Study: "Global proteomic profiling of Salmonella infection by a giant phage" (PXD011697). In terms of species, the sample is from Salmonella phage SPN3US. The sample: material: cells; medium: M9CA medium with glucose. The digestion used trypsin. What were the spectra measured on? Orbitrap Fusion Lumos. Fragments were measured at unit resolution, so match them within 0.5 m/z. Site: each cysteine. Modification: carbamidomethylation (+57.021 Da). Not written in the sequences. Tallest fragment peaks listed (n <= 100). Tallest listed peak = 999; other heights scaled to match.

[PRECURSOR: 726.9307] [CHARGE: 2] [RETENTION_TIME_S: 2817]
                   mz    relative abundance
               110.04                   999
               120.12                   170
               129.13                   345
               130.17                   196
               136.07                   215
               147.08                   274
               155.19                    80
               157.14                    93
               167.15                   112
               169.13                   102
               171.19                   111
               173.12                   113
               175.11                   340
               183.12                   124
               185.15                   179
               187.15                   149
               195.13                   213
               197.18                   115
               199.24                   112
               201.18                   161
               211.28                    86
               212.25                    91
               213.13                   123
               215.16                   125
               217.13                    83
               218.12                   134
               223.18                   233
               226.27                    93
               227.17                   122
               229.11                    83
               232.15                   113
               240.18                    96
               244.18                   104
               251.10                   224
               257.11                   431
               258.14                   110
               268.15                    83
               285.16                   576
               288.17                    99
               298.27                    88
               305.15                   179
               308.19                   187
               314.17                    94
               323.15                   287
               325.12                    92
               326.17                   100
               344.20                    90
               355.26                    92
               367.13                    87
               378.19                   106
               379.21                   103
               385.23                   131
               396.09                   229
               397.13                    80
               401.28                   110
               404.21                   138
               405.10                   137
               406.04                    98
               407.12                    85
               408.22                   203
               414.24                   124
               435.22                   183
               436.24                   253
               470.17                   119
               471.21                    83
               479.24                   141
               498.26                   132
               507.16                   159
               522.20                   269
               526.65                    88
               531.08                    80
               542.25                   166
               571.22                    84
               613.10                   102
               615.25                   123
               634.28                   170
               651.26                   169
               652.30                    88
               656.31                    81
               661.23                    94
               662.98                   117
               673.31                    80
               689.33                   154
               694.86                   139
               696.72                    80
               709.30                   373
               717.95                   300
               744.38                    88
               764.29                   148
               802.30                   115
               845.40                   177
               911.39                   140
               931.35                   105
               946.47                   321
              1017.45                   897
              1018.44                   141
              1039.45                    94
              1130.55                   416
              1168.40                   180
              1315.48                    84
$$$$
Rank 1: KGHIATTETLLIR (99%)
Modifications: none | Monoisotopic mass: 1451.8460 Da | Share of listed intensity explained: 35% | Bond coverage: 10 of 12 | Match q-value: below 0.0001 | Stretches of unproven order: G2-H3, T9-L10
Assigned peaks:
Imm-H: 110.04
y9: 1017.45
y10: 1130.55
b7: 709.30
y1: 175.11
y8: 946.47
parent-H2O++: 717.95
b3: 323.15
b4: 436.24
a4: 408.22
b3-H2O: 305.15
y7: 845.40
b5: 507.16
a5: 479.24
y9 isotope: 1018.44
y5: 615.25
y12++: 662.98
y3: 401.28
b2-NH3: 169.13
y2: 288.17
y6: 744.38